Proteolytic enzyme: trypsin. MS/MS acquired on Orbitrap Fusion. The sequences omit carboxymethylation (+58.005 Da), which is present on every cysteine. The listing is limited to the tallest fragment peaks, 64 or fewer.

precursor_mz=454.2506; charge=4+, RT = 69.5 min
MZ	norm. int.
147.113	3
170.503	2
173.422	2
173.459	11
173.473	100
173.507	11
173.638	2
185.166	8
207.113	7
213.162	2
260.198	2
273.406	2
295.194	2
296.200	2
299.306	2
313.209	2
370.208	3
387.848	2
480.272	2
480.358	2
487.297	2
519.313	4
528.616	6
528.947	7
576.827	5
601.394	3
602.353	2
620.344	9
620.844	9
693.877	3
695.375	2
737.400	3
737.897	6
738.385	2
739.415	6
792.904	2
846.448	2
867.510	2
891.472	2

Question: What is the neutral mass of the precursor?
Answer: 1812.973 Da, the result of (m/z minus 1.00728) times 4.

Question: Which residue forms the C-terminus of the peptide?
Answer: That is lysine (K).

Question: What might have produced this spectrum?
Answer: VLQSFSDGLKHLDNLK
Estimated probability: 99%

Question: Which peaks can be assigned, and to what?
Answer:
- 147.113: y1
- 185.166: a2
- 213.162: b2
- 260.198: y2
- 370.208: y6++
- 519.313: y9++
- 576.827: y10++
- 602.353: y5
- 620.344: y11++
- 620.844: y11++ isotope
- 693.877: y12++
- 737.400: y13++
- 737.897: y13++ isotope
- 739.415: y6
- 792.904: y14-NH3++
- 867.510: y7

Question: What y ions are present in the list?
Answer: y1, y2, y5, y6, y7, y9, y10, y11, y12 and y13.